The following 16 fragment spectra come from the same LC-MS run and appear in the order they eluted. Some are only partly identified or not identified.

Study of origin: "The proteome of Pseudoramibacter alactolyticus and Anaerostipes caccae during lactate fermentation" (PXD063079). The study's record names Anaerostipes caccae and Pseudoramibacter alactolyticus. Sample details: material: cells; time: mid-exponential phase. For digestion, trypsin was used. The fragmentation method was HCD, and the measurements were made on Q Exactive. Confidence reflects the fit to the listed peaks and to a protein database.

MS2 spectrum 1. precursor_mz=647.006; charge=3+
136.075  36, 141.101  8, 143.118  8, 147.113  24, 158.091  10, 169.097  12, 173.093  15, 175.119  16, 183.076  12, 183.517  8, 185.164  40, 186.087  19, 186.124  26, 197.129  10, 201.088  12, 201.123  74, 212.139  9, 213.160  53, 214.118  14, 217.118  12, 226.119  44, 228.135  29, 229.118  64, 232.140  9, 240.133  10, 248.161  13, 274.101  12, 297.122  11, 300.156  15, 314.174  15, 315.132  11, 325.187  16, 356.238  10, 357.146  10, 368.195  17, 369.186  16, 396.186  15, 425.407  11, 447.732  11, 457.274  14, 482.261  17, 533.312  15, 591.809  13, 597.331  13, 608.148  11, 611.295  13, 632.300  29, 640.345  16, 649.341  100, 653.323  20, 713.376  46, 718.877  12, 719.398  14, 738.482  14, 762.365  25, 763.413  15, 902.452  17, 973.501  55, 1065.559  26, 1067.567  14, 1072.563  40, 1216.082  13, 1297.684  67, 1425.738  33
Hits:
- VEANVGAPQVAYKESFTK via the M+1 peak	99%
Source protein: Elongation factor G (fusA, B0MHE9) | Precursor neutral mass: 1937.996 Da (M+1 peak)
Explained peaks: 147.113 [y1], 248.161 [y2], 482.261 [y4], 611.295 [y5], 902.452 [y7], 973.501 [y8], 1072.563 [y9], 1297.684 [y11], 649.341 [y11++], 1425.738 [y13], 713.376 [y13++], 229.118 [b2], 300.156 [b3], 591.809 [y10-H2O++], 640.345 [y11-H2O++], 396.186 [b4-H2O], 201.123 [a2], 141.101 [int AP-CO], 158.091 [int AN-CO], 169.097 [int AP], 173.093 [int EA-CO], 183.076 [int EA-H2O], 186.087 [int AN], 186.124 [int NV-CO], 201.088 [int EA], 214.118 [int NV], 226.119 [int PQ], 228.135 [int QV], 297.122 [int EAN-H2O], 315.132 [int EAN], 325.187 [int PQV], 136.075 [Y immonium]

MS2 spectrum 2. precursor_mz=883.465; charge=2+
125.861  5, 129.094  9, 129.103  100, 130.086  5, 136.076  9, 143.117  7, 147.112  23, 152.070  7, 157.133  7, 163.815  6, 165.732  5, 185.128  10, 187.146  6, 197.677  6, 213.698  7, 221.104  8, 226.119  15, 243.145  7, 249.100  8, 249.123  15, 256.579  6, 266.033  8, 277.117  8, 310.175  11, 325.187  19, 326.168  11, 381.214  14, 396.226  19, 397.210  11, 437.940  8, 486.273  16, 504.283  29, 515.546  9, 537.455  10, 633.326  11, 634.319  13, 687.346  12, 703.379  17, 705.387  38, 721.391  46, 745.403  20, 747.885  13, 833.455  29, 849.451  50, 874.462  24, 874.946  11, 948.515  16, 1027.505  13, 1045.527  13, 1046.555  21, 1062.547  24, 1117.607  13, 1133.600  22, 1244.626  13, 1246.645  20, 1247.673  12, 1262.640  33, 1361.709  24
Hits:
- EFKVEANVGAP[+15.9949]QVAYK	70%
Precursor neutral mass: 1764.915 Da
Explained peaks: 147.112 [y1], 310.175 [y2], 381.214 [y3], 721.391 [y6], 849.451 [y8], 948.515 [y9], 1062.547 [y10], 1133.600 [y11], 1262.640 [y12], 1361.709 [y13], 745.403 [y14++], 277.117 [b2], 504.283 [b4], 633.326 [b5], 1045.527 [b10], 129.103 [y1-H2O], 130.086 [y1-NH3], 1244.626 [y12-H2O], 486.273 [b4-H2O], 687.346 [b6-NH3], 1027.505 [b10-H2O], 249.123 [a2], 874.462 [precursor-H2O++], 874.946 [precursor-NH3++], 136.076 [Y immonium]

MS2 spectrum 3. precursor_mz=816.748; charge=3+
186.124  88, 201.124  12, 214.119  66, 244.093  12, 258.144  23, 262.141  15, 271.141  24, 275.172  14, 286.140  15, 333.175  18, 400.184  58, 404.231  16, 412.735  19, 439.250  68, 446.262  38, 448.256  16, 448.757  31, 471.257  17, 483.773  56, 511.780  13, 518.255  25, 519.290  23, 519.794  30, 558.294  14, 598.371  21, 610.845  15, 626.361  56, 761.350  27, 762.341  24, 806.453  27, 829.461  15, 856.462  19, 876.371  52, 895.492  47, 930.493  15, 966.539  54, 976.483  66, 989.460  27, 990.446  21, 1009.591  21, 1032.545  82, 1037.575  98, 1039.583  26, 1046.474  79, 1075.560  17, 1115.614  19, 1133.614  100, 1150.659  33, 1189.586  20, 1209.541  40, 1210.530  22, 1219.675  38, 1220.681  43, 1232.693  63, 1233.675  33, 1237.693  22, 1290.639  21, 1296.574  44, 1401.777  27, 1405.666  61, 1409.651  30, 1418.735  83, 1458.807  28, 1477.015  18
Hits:
- RIINEPTAAALSYGLDNENEQK via the M+2 peak	99%
Source protein: Chaperone protein DnaK (dnaK, B0ME07) | Precursor neutral mass: 2447.222 Da (M+2 peak)
Explained peaks: 275.172 [y2], 518.255 [y4], 761.350 [y6], 876.371 [y7], 989.460 [y8], 1046.474 [y9], 1209.541 [y10], 1296.574 [y11], 1409.651 [y12], 626.361 [b5], 412.735 [b7++], 895.492 [b8], 448.256 [b8++], 966.539 [b9], 483.773 [b9++], 1037.575 [b10], 519.290 [b10++], 1150.659 [b11], 1237.693 [b12], 258.144 [y2-NH3], 806.453 [b7-H2O], 439.250 [b8-H2O++], 1219.675 [b12-H2O], 598.371 [a5], 201.124 [int LS], 214.119 [int AAA], 244.093 [int NE], 286.140 [int GLD], 400.184 [int GLDN], 448.757 [b8++ isotope], 519.794 [b10++ isotope], 1220.681 [b12-H2O isotope]

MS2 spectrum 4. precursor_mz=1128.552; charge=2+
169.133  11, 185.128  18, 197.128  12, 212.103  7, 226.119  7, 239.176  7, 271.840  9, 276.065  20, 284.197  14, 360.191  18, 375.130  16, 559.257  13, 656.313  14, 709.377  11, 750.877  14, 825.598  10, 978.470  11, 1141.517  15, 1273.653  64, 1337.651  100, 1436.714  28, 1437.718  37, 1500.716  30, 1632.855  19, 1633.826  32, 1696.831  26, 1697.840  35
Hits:
- IAVC[+57.0215]DPVYPVYVDTNVM[+15.9949]AGR via the M+1 peak	90%
Source protein: LL-diaminopimelate aminotransferase (dapL, B0M8Z2) | Precursor neutral mass: 2255.089 Da (M+1 peak)
Explained peaks: 978.470 [y9], 1141.517 [y10], 1337.651 [y12], 1500.716 [y13], 1696.831 [y15], 185.128 [b2], 284.197 [b3], 559.257 [b5], 656.313 [b6], 1273.653 [y12-CH4SO], 1436.714 [y13-CH4SO], 169.133 [int PV-CO], 197.128 [int PV], 276.065 [int C[+57.0215]D], 360.191 [int PVY], 1437.718 [y13-CH4SO isotope], 1697.840 [y15 isotope]

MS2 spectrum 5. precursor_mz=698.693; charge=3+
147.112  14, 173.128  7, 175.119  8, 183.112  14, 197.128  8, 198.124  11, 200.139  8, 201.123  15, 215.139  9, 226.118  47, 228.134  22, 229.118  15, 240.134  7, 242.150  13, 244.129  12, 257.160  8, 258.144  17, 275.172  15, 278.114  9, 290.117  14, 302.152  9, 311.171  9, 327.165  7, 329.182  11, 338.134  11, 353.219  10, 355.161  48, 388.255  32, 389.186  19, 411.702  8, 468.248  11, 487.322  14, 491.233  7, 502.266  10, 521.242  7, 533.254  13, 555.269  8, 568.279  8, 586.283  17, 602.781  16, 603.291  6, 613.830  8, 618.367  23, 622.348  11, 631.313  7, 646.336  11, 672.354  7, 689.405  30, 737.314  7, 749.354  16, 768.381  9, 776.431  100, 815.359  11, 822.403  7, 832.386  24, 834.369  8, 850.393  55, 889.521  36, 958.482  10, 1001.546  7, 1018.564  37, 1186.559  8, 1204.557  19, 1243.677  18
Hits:
- IDDKNYTPQEISAMVLQK via the M+1 peak	99%
Source protein: Chaperone protein DnaK (dnaK, B0ME07) | Precursor neutral mass: 2093.057 Da (M+1 peak)
Explained peaks: 147.112 [y1], 275.172 [y2], 388.255 [y3], 487.322 [y4], 618.367 [y5], 689.405 [y6], 776.431 [y7], 889.521 [y8], 1018.564 [y9], 1243.677 [y11], 622.348 [y11++], 229.118 [b2], 586.283 [b5], 749.354 [b6], 850.393 [b7], 1204.557 [b10], 602.781 [b10++], 257.160 [y2-H2O], 258.144 [y2-NH3], 1001.546 [y9-NH3], 613.830 [y11-NH3++], 568.279 [b5-H2O], 832.386 [b7-H2O], 1186.559 [b10-H2O], 201.123 [a2], 822.403 [a7], 198.124 [int PQ-CO], 226.118 [int PQ], 242.150 [int LQ], 244.129 [int DK], 278.114 [int NY], 290.117 [int SAM], 302.152 [int AMV], 327.165 [int TPQ], 355.161 [int PQE], 389.186 [int SAMV], 468.248 [int PQEI]

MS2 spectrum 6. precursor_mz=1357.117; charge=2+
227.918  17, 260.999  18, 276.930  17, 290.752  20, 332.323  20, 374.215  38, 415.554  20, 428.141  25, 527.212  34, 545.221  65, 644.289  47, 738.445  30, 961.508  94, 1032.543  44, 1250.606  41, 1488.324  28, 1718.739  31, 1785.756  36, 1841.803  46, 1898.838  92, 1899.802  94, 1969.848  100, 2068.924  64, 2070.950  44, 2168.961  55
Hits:
- SGDADVVVAGGC[+57.0215]ENMSMAPYVLDQAR via the M+1 peak	90%
Source protein: Acetyl-CoA acetyltransferase (ANACAC_00256, B0M9N4) | Precursor neutral mass: 2712.219 Da (M+1 peak)
Explained peaks: 374.215 [y3], 961.508 [y8], 1032.543 [y9], 1250.606 [y11], 1841.803 [y16], 1898.838 [y17], 1969.848 [y18], 2068.924 [y19], 545.221 [b6], 644.289 [b7], 428.141 [b5-H2O], 527.212 [b6-H2O]

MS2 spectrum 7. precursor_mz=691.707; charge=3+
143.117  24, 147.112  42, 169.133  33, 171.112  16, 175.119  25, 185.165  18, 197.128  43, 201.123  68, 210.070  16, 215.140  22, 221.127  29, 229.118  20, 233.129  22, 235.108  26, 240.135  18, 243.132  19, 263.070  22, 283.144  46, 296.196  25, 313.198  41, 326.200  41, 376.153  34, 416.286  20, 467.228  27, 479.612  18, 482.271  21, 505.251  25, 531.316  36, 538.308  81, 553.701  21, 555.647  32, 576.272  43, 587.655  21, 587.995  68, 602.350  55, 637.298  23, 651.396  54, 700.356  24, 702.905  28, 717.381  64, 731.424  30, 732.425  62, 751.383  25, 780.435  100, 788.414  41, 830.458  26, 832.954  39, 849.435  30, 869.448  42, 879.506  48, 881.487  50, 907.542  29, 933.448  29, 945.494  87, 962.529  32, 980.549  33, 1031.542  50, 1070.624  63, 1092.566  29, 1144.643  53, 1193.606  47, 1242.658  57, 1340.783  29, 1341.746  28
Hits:
- RGVPQIEVTFDIDAN[+0.9840]GIVK via the M+1 peak	90%
Source protein: Chaperone protein DnaK (dnaK, B0ME07) | Precursor neutral mass: 2072.099 Da (M+1 peak)
Explained peaks: 147.112 [y1], 416.286 [y4], 531.316 [y5], 602.350 [y6], 717.381 [y7], 830.458 [y8], 945.494 [y9], 1092.566 [y10], 1193.606 [y11], 313.198 [b3], 538.308 [b5], 651.396 [b6], 326.200 [b6++], 780.435 [b7], 879.506 [b8], 980.549 [b9], 1242.658 [b11], 700.356 [y7-NH3], 962.529 [b9-H2O], 482.271 [b9-NH3++]

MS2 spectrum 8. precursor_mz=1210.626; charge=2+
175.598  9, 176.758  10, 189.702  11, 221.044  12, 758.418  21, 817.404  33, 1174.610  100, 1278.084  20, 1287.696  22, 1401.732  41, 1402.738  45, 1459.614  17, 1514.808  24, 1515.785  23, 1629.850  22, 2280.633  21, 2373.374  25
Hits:
- ELSSATTTNINLPFITATNEGPK via the M+1 peak	50%
- ELSSATTTN[+0.9840]INLPFITATNEGPK	5%
Precursor neutral mass: 2419.237 Da (M+1 peak)
Explained peaks for the leading candidate: 817.404 [y8], 1174.610 [y11], 1287.696 [y12], 1401.732 [y13], 1514.808 [y14], 1402.738 [y13 isotope]

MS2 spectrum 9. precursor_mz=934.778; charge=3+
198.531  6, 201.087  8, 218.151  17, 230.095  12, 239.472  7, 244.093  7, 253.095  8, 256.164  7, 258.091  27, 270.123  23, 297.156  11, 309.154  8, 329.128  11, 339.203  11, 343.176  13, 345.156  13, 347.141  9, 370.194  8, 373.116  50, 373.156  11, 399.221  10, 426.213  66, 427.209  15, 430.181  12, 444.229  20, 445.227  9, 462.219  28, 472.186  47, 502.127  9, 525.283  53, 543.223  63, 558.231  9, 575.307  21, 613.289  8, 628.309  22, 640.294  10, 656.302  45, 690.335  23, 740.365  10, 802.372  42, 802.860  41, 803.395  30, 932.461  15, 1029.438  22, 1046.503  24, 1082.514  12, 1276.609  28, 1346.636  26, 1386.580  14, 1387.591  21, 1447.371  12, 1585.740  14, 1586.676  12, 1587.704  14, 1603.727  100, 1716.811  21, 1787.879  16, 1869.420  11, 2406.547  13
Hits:
- GVWTVPC[+57.0215]DVALPC[+57.0215]ATQNELDIEDAK via the M+1 peak	99%
Source protein: Glutamate dehydrogenase (ANACAC_03049, B0MHT7) | Precursor neutral mass: 2801.312 Da (M+1 peak)
Explained peaks: 218.151 [y2], 462.219 [y4], 575.307 [y5], 690.335 [y6], 932.461 [y8], 1046.503 [y9], 1346.636 [y12], 1603.727 [y14], 802.372 [y14++], 1716.811 [y15], 1787.879 [y16], 343.176 [b3], 444.229 [b4], 1585.740 [y14-H2O], 1586.676 [y14-NH3], 426.213 [b4-H2O], 525.283 [b5-H2O], 230.095 [int PC[+57.0215]-CO], 244.093 [int NE], 258.091 [int PC[+57.0215]], 329.128 [int PC[+57.0215]A], 472.186 [int VPC[+57.0215]D], 543.223 [int PC[+57.0215]DVA]

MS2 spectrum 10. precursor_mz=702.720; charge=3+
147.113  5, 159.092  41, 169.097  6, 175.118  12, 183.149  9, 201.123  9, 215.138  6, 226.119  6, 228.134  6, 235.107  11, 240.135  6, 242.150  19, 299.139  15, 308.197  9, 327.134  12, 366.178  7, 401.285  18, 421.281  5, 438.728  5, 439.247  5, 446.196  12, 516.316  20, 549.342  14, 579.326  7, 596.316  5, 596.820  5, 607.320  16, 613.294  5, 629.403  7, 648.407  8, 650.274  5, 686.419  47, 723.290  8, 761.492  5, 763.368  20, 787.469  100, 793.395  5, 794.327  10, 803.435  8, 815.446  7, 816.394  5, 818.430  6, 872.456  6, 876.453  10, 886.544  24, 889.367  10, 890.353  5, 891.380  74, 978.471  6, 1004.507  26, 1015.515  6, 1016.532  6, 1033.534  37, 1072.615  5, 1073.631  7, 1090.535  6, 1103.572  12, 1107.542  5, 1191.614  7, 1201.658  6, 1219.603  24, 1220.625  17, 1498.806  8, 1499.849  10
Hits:
- IQVEHPVTEWVTGIDLIR via the M+1 peak	99%
Source protein: Biotin carboxylase (accC, B0MI45) | Precursor neutral mass: 2105.138 Da (M+1 peak)
Explained peaks: 175.118 [y1], 401.285 [y3], 516.316 [y4], 629.403 [y5], 686.419 [y6], 787.469 [y7], 886.544 [y8], 1072.615 [y9], 1201.658 [y10], 1498.806 [y13], 818.430 [y14++], 242.150 [b2], 607.320 [b5], 803.435 [b7], 1033.534 [b9], 1219.603 [b10], 1015.515 [b9-H2O], 579.326 [a5], 1191.614 [a10], 201.123 [int VT], 228.134 [int QV], 366.178 [int VEH], 613.294 [int PVTEW], 159.092 [W immonium]

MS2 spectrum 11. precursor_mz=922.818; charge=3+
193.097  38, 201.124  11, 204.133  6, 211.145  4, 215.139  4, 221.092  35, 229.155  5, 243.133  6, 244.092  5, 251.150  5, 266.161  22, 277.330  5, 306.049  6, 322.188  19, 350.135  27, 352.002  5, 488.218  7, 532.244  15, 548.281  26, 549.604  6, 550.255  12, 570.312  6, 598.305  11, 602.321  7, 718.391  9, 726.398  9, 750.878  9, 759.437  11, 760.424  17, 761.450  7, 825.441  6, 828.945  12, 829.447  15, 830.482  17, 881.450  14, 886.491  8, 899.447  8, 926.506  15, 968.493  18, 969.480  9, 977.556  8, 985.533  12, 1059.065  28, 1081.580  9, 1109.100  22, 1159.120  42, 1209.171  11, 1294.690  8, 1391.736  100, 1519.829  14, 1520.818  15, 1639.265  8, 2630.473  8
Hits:
- GYEVTVFEALHKPGGVLSYGIPEFR via the M+1 peak	99%
Source protein: Glutamate synthase (NADPH), homotetrameric (gltA, B0MGB5) | Precursor neutral mass: 2765.432 Da (M+1 peak)
Explained peaks: 322.188 [y2], 548.281 [y4], 718.391 [y6], 881.450 [y7], 968.493 [y8], 1081.580 [y9], 1294.690 [y12], 1391.736 [y13], 1519.829 [y14], 760.424 [y14++], 828.945 [y15++], 985.533 [y18++], 1059.065 [y19++], 1159.120 [y21++], 221.092 [b2], 350.135 [b3], 550.255 [b5], 532.244 [b5-H2O], 193.097 [a2], 201.124 [int VT], 211.145 [int IP], 251.150 [int LH], 266.161 [int HK], 829.447 [y15++ isotope]

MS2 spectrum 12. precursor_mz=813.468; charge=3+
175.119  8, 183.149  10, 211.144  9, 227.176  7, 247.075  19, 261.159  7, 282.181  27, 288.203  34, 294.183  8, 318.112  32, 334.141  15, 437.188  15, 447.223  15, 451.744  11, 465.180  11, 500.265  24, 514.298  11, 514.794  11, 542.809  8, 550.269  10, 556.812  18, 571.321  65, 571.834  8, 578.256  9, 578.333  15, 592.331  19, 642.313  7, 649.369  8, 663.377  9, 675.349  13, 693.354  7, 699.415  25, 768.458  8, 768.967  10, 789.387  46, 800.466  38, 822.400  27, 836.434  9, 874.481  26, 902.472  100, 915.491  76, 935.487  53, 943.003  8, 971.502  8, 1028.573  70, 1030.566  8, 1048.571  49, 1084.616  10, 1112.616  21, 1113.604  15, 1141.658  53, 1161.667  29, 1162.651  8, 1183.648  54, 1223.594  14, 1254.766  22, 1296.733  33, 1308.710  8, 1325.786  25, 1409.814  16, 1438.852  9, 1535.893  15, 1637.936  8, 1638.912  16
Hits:
- FREELNIPIAILLDTKGPEIR via the M+1 peak	99%
Source protein: Pyruvate kinase (pyk, B0M9Z8) | Precursor neutral mass: 2437.382 Da (M+1 peak)
Explained peaks: 175.119 [y1], 288.203 [y2], 514.298 [y4], 571.321 [y5], 699.415 [y6], 800.466 [y7], 915.491 [y8], 1028.573 [y9], 514.794 [y9++], 1141.658 [y10], 1254.766 [y11], 1325.786 [y12], 1438.852 [y13], 1535.893 [y14], 768.458 [y14++], 675.349 [b5], 789.387 [b6], 902.472 [b7], 451.744 [b7++], 500.265 [b8++], 1112.616 [b9], 556.812 [b9++], 1183.648 [b10], 592.331 [b10++], 1296.733 [b11], 1409.814 [b12], 1637.936 [b14], 874.481 [a7], 1084.616 [a9], 183.149 [int IP-CO], 211.144 [int IP], 227.176 [int IL], 282.181 [int PIA], 768.967 [y14++ isotope]

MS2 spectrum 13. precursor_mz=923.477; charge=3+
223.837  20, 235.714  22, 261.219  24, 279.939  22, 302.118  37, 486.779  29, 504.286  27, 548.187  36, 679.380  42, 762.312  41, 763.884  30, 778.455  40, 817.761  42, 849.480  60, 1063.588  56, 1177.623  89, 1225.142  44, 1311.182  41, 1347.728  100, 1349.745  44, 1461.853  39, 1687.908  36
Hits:
- VSMP[+15.9949]GMMDTILNLGLNDVAVEGFAKK via the M+2 peak	35%
- VSMPGMM[+15.9949]DTILNLGLNDVAVEGFAKK via the M+2 peak	25%
- VSMPGM[+15.9949]MDTILNLGLNDVAVEGFAKK via the M+2 peak	25%
Source protein: Pyruvate, phosphate dikinase (ppdK, B0MAG9) | Precursor neutral mass: 2767.409 Da (M+2 peak)
Explained peaks for the leading candidate: 679.380 [y6], 778.455 [y7], 849.480 [y8], 1063.588 [y10], 1177.623 [y11], 1347.728 [y13], 1687.908 [y16], 1225.142 [y23++], 302.118 [int MP[+15.9949]G], 548.187 [int P[+15.9949]GMMD]

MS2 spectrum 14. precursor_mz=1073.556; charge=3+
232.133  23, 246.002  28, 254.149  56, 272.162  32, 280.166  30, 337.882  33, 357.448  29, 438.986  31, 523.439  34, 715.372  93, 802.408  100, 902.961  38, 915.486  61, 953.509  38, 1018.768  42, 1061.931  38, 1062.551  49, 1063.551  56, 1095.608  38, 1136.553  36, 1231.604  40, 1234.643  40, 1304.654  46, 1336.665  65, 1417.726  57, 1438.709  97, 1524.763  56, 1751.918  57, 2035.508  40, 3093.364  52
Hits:
- AVTAGFDAVEIQ[+0.9840]AGHGYLLNQFLSPLTNDR	60%
- AVTAGFDAVEIQAGHGYLLNQFLSPLTNDR via the M+1 peak	25%
Source protein: Pyridine nucleotide-disulfide oxidoreductase (ANACAC_01731, B0MDT8) | Precursor neutral mass: 3217.646 Da
Explained peaks for the leading candidate: 715.372 [y6], 802.408 [y7], 915.486 [y8], 1062.551 [y9], 1304.654 [y11], 1417.726 [y12], 1336.665 [y24++], 1438.709 [y26++], 1524.763 [y28++], 272.162 [b3], 1234.643 [y22-H2O++], 254.149 [b3-H2O], 1063.551 [y9 isotope]

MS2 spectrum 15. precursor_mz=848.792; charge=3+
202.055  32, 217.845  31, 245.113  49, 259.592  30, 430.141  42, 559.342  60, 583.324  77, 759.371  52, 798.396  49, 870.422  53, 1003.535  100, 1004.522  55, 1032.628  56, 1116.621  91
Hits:
- AM[+15.9949]LQDIAILTGGQVISEEVGLELK via the M+1 peak	50%
- AM[+15.9949]LQDIAILTGGQ[+0.9840]VISEEVGLELK	10%
Precursor neutral mass: 2543.354 Da (M+1 peak)
Explained peaks for the leading candidate: 559.342 [y5], 1003.535 [y9], 1116.621 [y10], 759.371 [b7]

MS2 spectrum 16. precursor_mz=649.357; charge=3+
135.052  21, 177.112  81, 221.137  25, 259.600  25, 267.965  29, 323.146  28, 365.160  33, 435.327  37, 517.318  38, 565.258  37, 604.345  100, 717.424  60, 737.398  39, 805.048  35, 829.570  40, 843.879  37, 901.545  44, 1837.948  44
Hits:
- DGPSAGITMTLALISAITGR via the M+1 peak	60%
Precursor neutral mass: 1945.049 Da (M+1 peak)
Explained peaks: 517.318 [y5], 604.345 [y6], 717.424 [y7], 901.545 [y9]